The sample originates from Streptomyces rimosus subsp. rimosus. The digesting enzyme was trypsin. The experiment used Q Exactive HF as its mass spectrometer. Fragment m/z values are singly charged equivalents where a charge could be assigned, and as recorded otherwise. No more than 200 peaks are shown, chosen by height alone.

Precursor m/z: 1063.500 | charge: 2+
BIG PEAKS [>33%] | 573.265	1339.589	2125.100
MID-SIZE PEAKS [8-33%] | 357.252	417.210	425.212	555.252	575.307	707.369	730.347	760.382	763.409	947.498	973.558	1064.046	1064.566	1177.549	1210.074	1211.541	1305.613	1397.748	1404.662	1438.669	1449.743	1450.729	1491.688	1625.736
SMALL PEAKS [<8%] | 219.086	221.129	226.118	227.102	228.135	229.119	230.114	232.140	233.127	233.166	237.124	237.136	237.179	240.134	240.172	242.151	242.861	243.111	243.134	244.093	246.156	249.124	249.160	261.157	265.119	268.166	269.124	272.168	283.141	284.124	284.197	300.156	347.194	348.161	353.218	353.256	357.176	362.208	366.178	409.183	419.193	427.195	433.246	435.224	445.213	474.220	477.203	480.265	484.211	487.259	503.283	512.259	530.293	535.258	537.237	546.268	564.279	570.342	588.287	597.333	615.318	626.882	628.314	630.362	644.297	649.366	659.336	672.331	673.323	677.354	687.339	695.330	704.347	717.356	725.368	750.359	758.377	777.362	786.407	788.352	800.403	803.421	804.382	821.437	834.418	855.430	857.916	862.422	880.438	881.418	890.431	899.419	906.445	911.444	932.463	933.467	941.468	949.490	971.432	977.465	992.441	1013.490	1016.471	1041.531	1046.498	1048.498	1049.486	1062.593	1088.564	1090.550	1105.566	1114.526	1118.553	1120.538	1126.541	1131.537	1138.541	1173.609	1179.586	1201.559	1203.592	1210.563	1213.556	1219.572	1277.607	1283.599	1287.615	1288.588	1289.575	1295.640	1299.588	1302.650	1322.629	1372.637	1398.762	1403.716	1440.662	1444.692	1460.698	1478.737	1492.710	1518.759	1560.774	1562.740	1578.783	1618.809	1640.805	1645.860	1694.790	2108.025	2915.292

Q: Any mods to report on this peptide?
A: No, none.

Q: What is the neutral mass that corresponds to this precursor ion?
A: 2124.985 Da, i.e. (m/z − 1.00728) × 2.

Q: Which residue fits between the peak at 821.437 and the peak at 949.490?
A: The two peaks differ by 128.053; this matches glutamine (Q), residue mass 128.059.

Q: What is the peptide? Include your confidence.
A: TFLAMASVQGGMDIEEVAEK, 0.90

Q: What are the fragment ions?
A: 221.13 -> a2; 249.12 -> b2; 347.19 -> y3; 362.21 -> b3; 433.25 -> b4; 546.27 -> b5-H2O; 564.28 -> b5; 575.31 -> y5; 644.30 -> y12-H2O 2+; 704.35 -> y6; 800.40 -> y7-NH3; 803.42 -> b8-H2O; 821.44 -> b8; 932.46 -> y8; 949.49 -> b9; 1046.50 -> b11-NH3; 1120.54 -> y10; 1177.55 -> y11; 1287.62 -> y12-H2O; 1288.59 -> y12-NH3; 1305.61 -> y12; 1404.66 -> y13; 1491.69 -> y14; 1562.74 -> y15

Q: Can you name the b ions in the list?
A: b2, b3, b4, b5, b8 and b9.

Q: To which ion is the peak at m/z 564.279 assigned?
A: Identity of m/z 564.279: b5 - the first 5 residues (TFLAM), charge 1+.

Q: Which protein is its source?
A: Succinate--CoA ligase [ADP-forming] subunit beta (sucC, A0ABY3Z1Y8), residues 113 to 132.